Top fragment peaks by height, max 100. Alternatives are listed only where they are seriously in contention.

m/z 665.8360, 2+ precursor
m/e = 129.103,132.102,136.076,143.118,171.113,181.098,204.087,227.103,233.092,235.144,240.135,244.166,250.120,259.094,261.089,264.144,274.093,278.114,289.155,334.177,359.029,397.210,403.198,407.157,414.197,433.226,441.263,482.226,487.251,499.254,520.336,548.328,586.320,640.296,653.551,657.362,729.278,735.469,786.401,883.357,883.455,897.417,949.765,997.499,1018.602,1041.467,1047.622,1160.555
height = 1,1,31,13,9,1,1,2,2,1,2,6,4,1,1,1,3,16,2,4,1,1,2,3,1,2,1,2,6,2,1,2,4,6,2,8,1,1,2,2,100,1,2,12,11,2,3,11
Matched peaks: y2 at 244.166 | y4 at 487.251 | y5 at 586.320 | y6 at 657.362 | y7 at 786.401 | y8 at 883.455 | y9 at 997.499 | y9++ at 499.254 | y10 at 1160.555 | b2 at 171.113 | b3 at 334.177 | y1-H2O at 129.103 | y8-H2O++ at 433.226 | a2 at 143.118 | int(PE) at 227.103 | int(YN-CO) at 250.120 | int(YN) at 278.114 | int(PEAV) at 397.210 | int(EAVN) at 414.197 | int(PEAVNE) at 640.296 | immonium Y at 136.076
First choice: AVYNPEAVNEPK
Conf.: 0.99
Chemical formula: C59H91N15O20; Mass error: +0.7 ppm; Bond coverage: 8 of 11; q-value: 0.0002; Organism: Homo sapiens; Residues the ladder does not order: A1-V2, N9-E10, P11-K12

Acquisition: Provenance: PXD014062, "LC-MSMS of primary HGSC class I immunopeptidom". Organism of origin: Homo sapiens. Conditions of this sample: material: ovarian tumor tissue; clinical group: high-grade serous ovarian carcinoma; extract: MHC class I immunoprecipitated peptides (W6/32). Measurement was carried out with no protease digestion. Data acquired on Q Exactive HF.